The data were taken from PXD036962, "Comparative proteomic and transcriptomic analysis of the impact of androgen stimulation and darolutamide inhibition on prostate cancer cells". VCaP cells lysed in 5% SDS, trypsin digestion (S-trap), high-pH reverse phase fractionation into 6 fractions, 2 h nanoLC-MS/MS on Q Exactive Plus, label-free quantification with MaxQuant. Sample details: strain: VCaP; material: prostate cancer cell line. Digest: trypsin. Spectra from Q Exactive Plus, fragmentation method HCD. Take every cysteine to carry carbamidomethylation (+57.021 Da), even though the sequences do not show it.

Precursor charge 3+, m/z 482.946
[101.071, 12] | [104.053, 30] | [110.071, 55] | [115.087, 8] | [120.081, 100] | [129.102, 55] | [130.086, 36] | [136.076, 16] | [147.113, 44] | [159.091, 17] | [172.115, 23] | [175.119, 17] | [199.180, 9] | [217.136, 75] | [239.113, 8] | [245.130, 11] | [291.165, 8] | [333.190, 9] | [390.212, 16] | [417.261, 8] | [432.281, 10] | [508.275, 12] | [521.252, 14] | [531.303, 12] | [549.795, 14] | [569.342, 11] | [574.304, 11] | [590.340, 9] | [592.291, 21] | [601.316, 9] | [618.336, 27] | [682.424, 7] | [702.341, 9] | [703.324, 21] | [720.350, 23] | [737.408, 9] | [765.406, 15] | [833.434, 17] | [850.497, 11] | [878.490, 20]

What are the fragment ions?
m/z 147.11: y1
m/z 432.28: y4
m/z 569.34: y5
m/z 682.42: y6
m/z 417.26: b3
m/z 531.30: b4
m/z 618.34: b5
m/z 765.41: b6
m/z 878.49: b7
m/z 508.28: b8^2
m/z 129.10: y1-H2O
m/z 130.09: y1-NH3
m/z 601.32: b5-NH3
m/z 549.80: b9-H2O^2
m/z 590.34: a5
m/z 737.41: a6
m/z 850.50: a7
m/z 239.11: int. HT
m/z 110.07: immonium H
m/z 120.08: immonium F

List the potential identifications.
RIFNSFLHTALK
P(correct): 99%